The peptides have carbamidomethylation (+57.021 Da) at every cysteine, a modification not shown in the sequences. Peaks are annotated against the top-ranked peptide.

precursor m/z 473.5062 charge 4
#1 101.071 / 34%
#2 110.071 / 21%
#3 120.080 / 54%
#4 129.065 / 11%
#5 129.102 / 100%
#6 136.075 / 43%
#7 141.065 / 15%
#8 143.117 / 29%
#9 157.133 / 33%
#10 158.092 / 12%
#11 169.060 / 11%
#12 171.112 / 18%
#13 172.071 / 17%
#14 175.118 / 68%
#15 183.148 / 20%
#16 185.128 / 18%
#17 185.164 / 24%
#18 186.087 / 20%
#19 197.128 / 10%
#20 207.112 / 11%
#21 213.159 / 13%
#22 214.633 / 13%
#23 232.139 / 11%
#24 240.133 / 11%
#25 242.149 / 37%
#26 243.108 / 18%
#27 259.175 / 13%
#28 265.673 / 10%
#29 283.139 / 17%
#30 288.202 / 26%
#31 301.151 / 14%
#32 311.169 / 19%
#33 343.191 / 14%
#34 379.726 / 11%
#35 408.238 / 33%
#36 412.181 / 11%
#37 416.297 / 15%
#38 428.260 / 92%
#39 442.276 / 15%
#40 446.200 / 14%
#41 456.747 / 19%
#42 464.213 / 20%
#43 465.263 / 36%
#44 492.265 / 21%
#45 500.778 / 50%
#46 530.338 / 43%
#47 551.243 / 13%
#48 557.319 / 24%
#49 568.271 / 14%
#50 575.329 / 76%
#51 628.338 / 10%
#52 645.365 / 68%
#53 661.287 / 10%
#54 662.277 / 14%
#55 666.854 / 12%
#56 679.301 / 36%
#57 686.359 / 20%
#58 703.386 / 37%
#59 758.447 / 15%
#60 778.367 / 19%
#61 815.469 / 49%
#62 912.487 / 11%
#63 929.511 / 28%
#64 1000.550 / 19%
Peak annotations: imm(Q) (101.071); imm(Y) (136.075); internal-GL-CO (143.117); internal-LA-CO (157.133); y1-NH3 (158.092); internal-GL (171.112); internal-NG (172.071); y1 (175.118); internal-LA (185.128); internal-VL-CO (185.164); internal-AN (186.087); internal-VL (213.159); internal-ANG (243.108); y4++ (265.673); b3-H2O (283.139); y2 (288.202); b3 (301.151); y6++ (379.726); y7++ (408.238); y3 (416.297); b4-H2O (446.200); y8-NH3++ (456.747); b4 (464.213); y8++ (465.263); y9-NH3++ (492.265); y9++ (500.778); y4 (530.338); b5 (551.243); y10++ (557.319); y5-NH3 (628.338); y5 (645.365); b6-H2O (661.287); b6-NH3 (662.277); b6 (679.301); y6 (758.447); b7 (778.367); y7 (815.469); y8-NH3 (912.487); y8 (929.511); y9 (1000.550)
Possible sequences:
1) DGKYSQVLANGLDNKLR, probability 0.99
Formula: C81H135N25O27
Theoretical neutral mass: 1889.9959 Da
Precursor error: -0.1 ppm
Cleavages seen: 14 of 16

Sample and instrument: Sampled organism(s): Mus musculus. Experimental condition: strain: RAW264.7; material: small extracellular vesicles from maturing osteoclasts; treatment: RANKL 100 ng/mL and M-CSF 10 ng/mL; medium: alpha-MEM with 10% FBS; extract: 100,000 g pellet, tryptic digest. Digestion protease: trypsin. Instrument: Q Exactive.